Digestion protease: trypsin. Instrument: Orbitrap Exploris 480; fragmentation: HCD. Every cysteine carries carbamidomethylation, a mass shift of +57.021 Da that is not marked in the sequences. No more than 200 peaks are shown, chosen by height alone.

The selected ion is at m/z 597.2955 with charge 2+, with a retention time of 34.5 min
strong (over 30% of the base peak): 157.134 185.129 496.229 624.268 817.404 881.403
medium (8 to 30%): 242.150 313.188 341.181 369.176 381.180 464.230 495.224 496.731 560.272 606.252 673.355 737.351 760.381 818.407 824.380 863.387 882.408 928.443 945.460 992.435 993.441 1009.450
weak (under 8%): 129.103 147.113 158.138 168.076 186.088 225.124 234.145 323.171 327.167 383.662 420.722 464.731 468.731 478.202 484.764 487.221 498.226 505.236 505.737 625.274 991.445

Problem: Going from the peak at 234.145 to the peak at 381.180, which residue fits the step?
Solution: Gap: 147.035 | Match: methionine (M) with oxidation | Residue mass: 147.035

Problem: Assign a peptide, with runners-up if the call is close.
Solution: ALQGSLENM(ox)SK
Match probability: 99%

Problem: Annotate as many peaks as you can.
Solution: 147.11 -> y1; 234.15 -> y2; 381.18 -> y3; 495.22 -> y4; 624.27 -> y5; 737.35 -> y6; 369.18 -> y6 2+; 824.38 -> y7; 881.40 -> y8; 505.24 -> y9 2+; 185.13 -> b2; 313.19 -> b3; 129.10 -> y1-H2O; 478.20 -> y4-NH3; 560.27 -> y5-CH4SO; 606.25 -> y5-H2O; 673.36 -> y6-CH4SO; 760.38 -> y7-CH4SO; 817.40 -> y8-CH4SO; 863.39 -> y8-H2O; 945.46 -> y9-CH4SO; 991.45 -> y9-H2O; 992.44 -> y9-NH3; 496.23 -> y9-H2O 2+; 157.13 -> a2; 186.09 -> int QG; 242.15 -> int LQ; 158.14 -> a2 M+1; 496.73 -> y9-H2O 2+ M+1; 625.27 -> y5 M+1; 818.41 -> y8-CH4SO M+1; 882.41 -> y8 M+1; 993.44 -> y9-NH3 M+1

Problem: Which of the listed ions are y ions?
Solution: y1, y2, y3, y4, y5, y6, y7, y8 and y9.

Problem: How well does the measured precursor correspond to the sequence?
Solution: Calculated m/z: 597.2952; error: +0.6 ppm.

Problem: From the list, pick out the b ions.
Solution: b2 and b3.